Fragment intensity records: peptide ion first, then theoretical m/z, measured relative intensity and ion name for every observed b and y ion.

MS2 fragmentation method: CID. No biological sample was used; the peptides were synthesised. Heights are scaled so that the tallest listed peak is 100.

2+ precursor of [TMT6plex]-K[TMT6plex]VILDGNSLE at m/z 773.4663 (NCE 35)
514.3494	100	b5++
542.8602	3	b6++
587.4281	9	b1
599.8817	31	b7++
634.2679	38	y6
643.3976	67	b8++
686.4965	16	b2
699.9397	41	b9++
747.3519	6	y7
799.5806	14	b3
860.4360	1	y8
912.6647	8	b4
959.5044	1	y9
1027.6915	10	b5
1084.7130	2	b6
1198.7560	2	b7
1285.7880	1	b8

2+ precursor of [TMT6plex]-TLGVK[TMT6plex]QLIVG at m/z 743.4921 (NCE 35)
331.2179	4	b1
444.3019	4	b2
479.3285	5	b5++
501.3234	4	b3
529.3344	3	y5
543.3578	25	b6++
578.3868	3	y9++
599.8998	67	b7++
600.3918	64	b4
656.4418	100	b8++
705.9761	51	b9++
886.5923	6	y6
957.6497	3	b5
985.6607	2	y7
1042.6823	8	y8
1085.7083	1	b6
1155.7662	6	y9

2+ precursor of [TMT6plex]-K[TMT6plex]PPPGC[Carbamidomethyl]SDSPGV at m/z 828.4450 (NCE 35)
272.1605	5	y3
359.1925	3	y4
548.3229	2	b6++
561.2515	1	y6
587.4281	100	b1
591.8389	2	b7++
649.3524	92	b8++
684.4809	5	b2
692.8684	59	b9++
721.2821	2	y7
741.3948	6	b10++
769.9055	11	b11++
778.3036	1	y8
781.5336	2	b3
875.3564	6	y9
935.6078	2	b5
972.4091	5	y10
1069.4619	80	y11
1095.6385	1	b6
1297.6975	4	b8
1384.7295	10	b9

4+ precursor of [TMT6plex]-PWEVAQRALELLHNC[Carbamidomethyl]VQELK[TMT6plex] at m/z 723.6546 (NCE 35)
373.7341	5	y4++
376.2757	39	y1
419.5588	1	y8+++
423.2683	1	y5++
457.2535	2	y9+++
489.3598	44	y2
494.9482	7	y10+++
503.2837	6	y6++
513.3023	4	b2
537.9624	13	y11+++
548.8087	8	b7++
560.3051	7	y7++
575.6570	7	y12+++
584.3273	5	b8++
591.6718	32	b13+++
599.3361	2	y13+++
618.4024	48	y3
628.8346	12	y8++
629.6862	88	b14+++
640.8693	11	b9++
642.3448	21	b3
651.3698	6	y14+++
683.0297	75	b15+++
685.3766	64	y9++
694.0560	12	y15+++
705.3906	100	b10++
716.0525	4	b16+++
741.4133	7	b4
746.4610	69	y4
750.7579	19	y17+++
758.7386	64	b17+++
761.9326	65	b11++
793.7720	4	y18+++
801.7529	52	b18+++
806.4399	7	y11++
812.4504	5	b5
818.4746	79	b12++
839.4476	26	b19+++
845.5294	27	y5
855.7985	4	y19+++
862.9820	7	y12++
887.0041	56	b13++
898.5005	7	y13++
940.5090	4	b6
944.0256	13	b14++
1005.5601	22	y6
1024.0409	2	b15++
1073.5751	5	b16++
1119.6029	6	y7
1202.1256	2	b18++
1258.6677	1	b19++
1280.7313	2	b9
1283.1941	2	y19++
1522.8579	2	b11
1635.9420	4	b12

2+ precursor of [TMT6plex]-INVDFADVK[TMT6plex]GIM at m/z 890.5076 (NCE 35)
343.2543	12	b1
446.2622	24	y6++
457.2972	76	b2
555.3149	4	y8++
556.3656	10	b3
612.8284	10	y9++
662.3626	2	y10++
671.3926	63	b4
677.4218	18	y4
719.3841	2	y11++
730.9293	41	b9++
759.4401	100	b10++
776.4902	69	y5
815.9821	90	b11++
818.4610	24	b5
962.5542	16	y7
1004.5250	78	b7
1103.5934	16	b8
1109.6227	47	y8
1224.6495	20	y9
1323.7180	6	y10
1437.7609	24	y11

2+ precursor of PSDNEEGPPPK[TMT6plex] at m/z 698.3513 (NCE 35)
300.1190	2	b3
376.2757	9	y1
414.1619	4	b4
473.3285	16	y2
543.2045	9	b5
548.7955	1	y8++
570.3813	22	y3
606.3089	2	y9++
649.8250	3	y10++
667.4340	100	y4
672.2471	20	b6
724.4555	62	y5
729.2686	9	b7
826.3214	4	b8
853.4981	21	y6
923.3741	2	b9
982.5406	4	y7
1096.5836	3	y8
1211.6106	1	y9

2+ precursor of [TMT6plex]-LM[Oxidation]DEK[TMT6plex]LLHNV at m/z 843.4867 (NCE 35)
343.2543	8	b1
369.1881	16	y3
482.2722	4	y4
490.2897	2	b2
541.3320	39	y7++
546.3122	2	b5++
595.3562	4	y5
598.8455	1	y8++
602.8542	8	b6++
605.3166	37	b3
659.3962	29	b7++
672.3632	3	y9++
727.9257	62	b8++
734.3592	17	b4
784.9471	100	b9++
952.6141	12	y6
1081.6567	58	y7
1091.6171	4	b5
1196.6836	5	y8
1204.7012	9	b6
1317.7853	20	b7
1343.7190	4	y9

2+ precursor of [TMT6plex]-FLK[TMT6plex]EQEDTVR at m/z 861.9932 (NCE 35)
274.1874	2	y2
374.1852	1	y6++
375.2350	61	y3
377.2386	9	b1
490.3227	25	b2
552.8445	5	b5++
617.3354	10	y8++
619.3046	10	y5
673.8775	10	y9++
674.8793	48	b7++
725.4031	21	b8++
747.3632	30	y6
774.9373	38	b9++
847.5806	25	b3
876.4058	11	y7
976.6232	29	b4
1104.6818	4	b5
1233.7244	33	b6
1346.7477	11	y9
1348.7513	100	b7
1449.7990	9	b8
1548.8674	19	b9

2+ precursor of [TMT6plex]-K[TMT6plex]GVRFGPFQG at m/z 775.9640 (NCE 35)
448.2191	5	y4
482.7536	1	y9++
505.2405	5	y5
523.8474	5	b5++
552.3581	7	b6++
587.4281	62	b1
600.8845	8	b7++
644.4496	10	b2
652.3090	39	y6
674.4187	50	b8++
738.4480	100	b9++
743.5180	39	b3
808.4100	12	y7
899.6191	9	b4
907.4785	6	y8
964.4999	45	y9
1046.6875	4	b5
1103.7090	5	b6
1347.8302	3	b8

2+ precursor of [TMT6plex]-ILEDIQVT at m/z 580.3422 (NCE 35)
219.1339	18	y2
347.1925	6	y3
700.4079	12	b4
813.4919	24	b5
941.5505	100	b6

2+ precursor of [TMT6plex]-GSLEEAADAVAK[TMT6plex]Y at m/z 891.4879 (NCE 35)
287.1917	8	b1
374.2237	7	b2
448.2580	1	y6++
487.3078	7	b3
539.3391	10	y2
610.3762	26	y3
616.3503	24	b4
648.3376	1	y10++
709.4446	33	y4
745.3929	25	b5
780.4817	100	y5
800.9510	78	b12++
816.4301	35	b6
895.5087	2	y6
966.5458	15	y7
1002.4941	91	b8
1037.5829	16	y8
1073.5312	40	b9
1166.6255	18	y9
1172.5996	21	b10
1243.6367	11	b11
1295.6681	9	y10
1408.7521	5	y11
1495.7842	4	y12

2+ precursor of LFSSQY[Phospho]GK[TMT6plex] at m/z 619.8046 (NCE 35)
261.1598	10	b2
348.1918	7	b3
376.2757	10	y1
402.6964	22	y4++
433.2972	45	y2
435.2238	3	b4
446.2124	38	y5++
489.7284	100	y6++
563.2824	24	b5
676.3268	47	y3
804.3854	4	y4
806.3121	11	b6
863.3335	2	b7
891.4175	18	y5
978.4495	17	y6